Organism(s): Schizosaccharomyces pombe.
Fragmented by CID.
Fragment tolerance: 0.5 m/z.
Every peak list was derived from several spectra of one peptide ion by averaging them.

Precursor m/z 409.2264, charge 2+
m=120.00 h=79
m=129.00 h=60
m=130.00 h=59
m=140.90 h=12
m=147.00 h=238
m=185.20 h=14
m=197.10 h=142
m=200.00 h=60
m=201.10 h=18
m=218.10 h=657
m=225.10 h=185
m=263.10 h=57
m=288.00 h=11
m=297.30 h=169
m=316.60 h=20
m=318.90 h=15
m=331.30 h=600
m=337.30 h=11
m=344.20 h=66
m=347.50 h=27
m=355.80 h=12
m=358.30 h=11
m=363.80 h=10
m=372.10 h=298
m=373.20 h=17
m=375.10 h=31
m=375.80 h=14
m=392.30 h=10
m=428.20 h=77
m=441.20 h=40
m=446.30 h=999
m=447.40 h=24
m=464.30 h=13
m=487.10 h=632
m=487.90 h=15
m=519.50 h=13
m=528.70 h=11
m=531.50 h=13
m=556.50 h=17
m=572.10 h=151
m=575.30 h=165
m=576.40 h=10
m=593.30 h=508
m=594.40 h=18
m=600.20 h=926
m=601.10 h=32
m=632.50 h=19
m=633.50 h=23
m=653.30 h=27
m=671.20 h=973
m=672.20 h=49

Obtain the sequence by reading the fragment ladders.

From precursor m/z 409.2264 and charge 2+, the neutral mass comes to 816.438 Da.

Stepping through the y ions from the C-terminus, beginning from water plus a proton (19.018):
y1 147.00: +127.98 = K/Q
y2 218.10: +71.10 = A
y3 331.30: +113.20 = L/I
y4 446.30: +115.00 = D
y5 593.30: +147.00 = F
From the final y ion to the whole peptide (MH+): 224.15 = perhaps H + S (order unknown)

Start at 1.007 (a proton) and follow the b series from the N-terminus:
b2 225.10: +224.09 = perhaps H + S (order unknown)
b3 372.10: +147.00 = F
b4 487.10: +115.00 = D
b5 600.20: +113.10 = L/I
b6 671.20: +71.00 = A
What is left from the last b ion to MH+ less water: 128.23 = K/Q

Putting the steps together: {224.09}FDLA(K/Q). This is not a full sequence. Leu and Ile weigh the same, so both are written L.

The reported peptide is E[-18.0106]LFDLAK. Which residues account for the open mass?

E[-18.0106]L weighs 224.116, for the gap of 224.09.
Calculated mass 816.438 Da; observed 816.438 Da.

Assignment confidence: very strong, 99%
Explained peaks: immonium F at 120.00; y1-H2O+ at 129.00; y1+ at 147.00; a2+ at 197.10; y2-H2O+ at 200.00; y2+ at 218.10; b2+ at 225.10; y5++ at 297.30; y3+ at 331.30; a3+ at 344.20; b3+ at 372.10; b3+ 13C at 373.20; y4-H2O+ at 428.20; y4+ at 446.30; y4+ 13C at 447.40; b4+ at 487.10; y5-H2O+ at 575.30; y5-H2O+ 13C at 576.40; y5+ at 593.30; y5+ 13C at 594.40; b5+ at 600.20; b5+ 13C at 601.10; b6-H2O+ at 653.30; b6+ at 671.20; b6+ 13C at 672.20